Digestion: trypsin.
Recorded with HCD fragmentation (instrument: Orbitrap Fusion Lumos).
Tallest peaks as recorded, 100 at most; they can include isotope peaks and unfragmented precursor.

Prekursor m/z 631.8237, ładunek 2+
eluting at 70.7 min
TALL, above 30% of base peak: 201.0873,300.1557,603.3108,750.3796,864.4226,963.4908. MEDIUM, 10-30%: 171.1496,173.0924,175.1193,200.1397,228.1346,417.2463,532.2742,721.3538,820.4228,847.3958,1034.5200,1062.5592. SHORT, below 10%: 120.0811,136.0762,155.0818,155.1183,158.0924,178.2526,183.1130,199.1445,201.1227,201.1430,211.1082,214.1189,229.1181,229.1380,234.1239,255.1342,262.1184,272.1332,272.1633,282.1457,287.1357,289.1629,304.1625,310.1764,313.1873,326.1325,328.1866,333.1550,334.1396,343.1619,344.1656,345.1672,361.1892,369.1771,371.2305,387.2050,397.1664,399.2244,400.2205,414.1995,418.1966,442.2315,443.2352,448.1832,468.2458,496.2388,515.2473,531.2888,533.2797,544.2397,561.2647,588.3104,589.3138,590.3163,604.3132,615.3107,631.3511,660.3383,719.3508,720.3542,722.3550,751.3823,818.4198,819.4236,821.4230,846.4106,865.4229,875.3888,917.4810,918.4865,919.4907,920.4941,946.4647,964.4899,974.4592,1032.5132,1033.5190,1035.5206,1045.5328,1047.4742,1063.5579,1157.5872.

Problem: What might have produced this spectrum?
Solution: AEVVNFADLER (confidence 99%)

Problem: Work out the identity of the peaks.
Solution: immonium F 120.0811, y_1-17 158.0924, internal-VV-28 171.1496, a_2 173.0924, y_1 175.1193, internal-VV 199.1445, b_2 201.0873, internal-EV-28 201.1227, internal-EV-18 211.1082, internal-VN 214.1189, internal-EV 229.1181, internal-NF-28 234.1239, internal-NF 262.1184, a_3 272.1633, b_3-18 282.1457, y_2-17 287.1357, b_3 300.1557, y_2 304.1625, internal-EVV-18 310.1764, internal-VVN 313.1873, internal-EVV 328.1866, internal-NFA 333.1550, internal-FAD 334.1396, internal-VNF 361.1892, a_4 371.2305, b_4 399.2244, y_3-17 400.2205, y_3 417.2463, internal-EVVN 442.2315, internal-EVVN isotope 443.2352, internal-NFAD 448.1832, b_5-17 496.2388, y_4-17 515.2473, y_4 532.2742, y_4 isotope 533.2797, y_5 603.3108, y_5 isotope 604.3132, b_6 660.3383, y_6 750.3796, y_6 isotope 751.3823, y_7-17 847.3958, y_7 864.4226, y_7 isotope 865.4229, y_8-17 946.4647, y_8 963.4908, y_8 isotope 964.4899, y_9-17 1045.5328, y_9 1062.5592, y_9 isotope 1063.5579

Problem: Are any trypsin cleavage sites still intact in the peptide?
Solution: No.

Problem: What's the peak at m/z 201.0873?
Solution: The ion at m/z 201.0873 is b_2, corresponding to the first 2 residues (AE), charge 1+.

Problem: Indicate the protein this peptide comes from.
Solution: Ribosome-binding ATPase YchF (ychF, Q2RFN0), residues 313 to 323.